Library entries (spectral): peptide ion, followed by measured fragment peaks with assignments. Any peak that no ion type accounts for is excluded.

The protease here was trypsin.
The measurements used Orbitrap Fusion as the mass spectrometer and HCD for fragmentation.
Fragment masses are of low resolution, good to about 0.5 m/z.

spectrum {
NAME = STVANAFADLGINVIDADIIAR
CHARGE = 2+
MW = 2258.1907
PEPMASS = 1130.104
m/z  intensidade  atribuição
175.14  32  y1
228.12  31  y2-H2O
359.21  36  y3 or b4
544.23  34  b6
587.43  36  y5
658.28  53  y6
773.45  34  y7
886.51  31  y8
985.68  41  y9
1099.59  100  y10
1100.57  36  y10 M+1
1269.76  30  y12
1715.94  31  y16
}
Assignment confidence: confident, 99%

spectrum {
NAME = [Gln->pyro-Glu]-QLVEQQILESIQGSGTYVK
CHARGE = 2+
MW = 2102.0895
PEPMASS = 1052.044
m/z  intensidade  atribuição
147.13  26  y1
324.23  31  b3
453.25  32  b4
567.33  23  y5
581.35  30  b5
709.40  92  b6
710.45  24  b6 M+1
711.40  54  y7
712.34  30  y7 M+1
816.98  22  y15-H2O++
822.50  100  b7
823.51  35  b7 M+1
839.45  39  y8
935.56  20  b8
952.56  22  y9
1039.61  50  y10
1040.58  35  y10 M+1
1168.63  48  y11
1169.62  21  y11 M+1
1281.75  30  y12
}
Assignment confidence: probable, 90%

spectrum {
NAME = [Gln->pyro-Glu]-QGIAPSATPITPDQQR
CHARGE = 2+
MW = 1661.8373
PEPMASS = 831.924
m/z  intensidade  atribuição
254.20  12  a3
282.21  15  b3
325.25  20  a4
353.24  24  b4
414.31  15  y3-NH3
431.31  14  y3
590.38  9  b7-H2O
643.37  34  y5
644.41  12  y5 M+1
709.46  11  b8
744.45  20  y6
745.38  11  y6 M+1
954.60  100  y8
955.59  62  y8 M+1
1055.68  26  y9
1056.69  16  y9 M+1
1126.70  13  y10
}
Assignment confidence: confident, 99%

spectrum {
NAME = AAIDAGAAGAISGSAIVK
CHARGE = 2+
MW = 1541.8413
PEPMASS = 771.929
m/z  intensidade  atribuição
129.16  29  y1-H2O
147.19  26  y1
371.28  41  b4
570.40  25  b7
574.45  32  y6
661.49  77  y7
662.43  34  y7 M+1
774.55  40  y8
845.56  26  y9
902.64  99  y10
903.61  62  y10 M+1
973.68  100  y11
974.65  61  y11 M+1
1044.70  34  y12
1045.67  26  y12 M+1
1101.72  76  y13
1102.75  62  y13 M+1
}
Assignment confidence: confident, 99%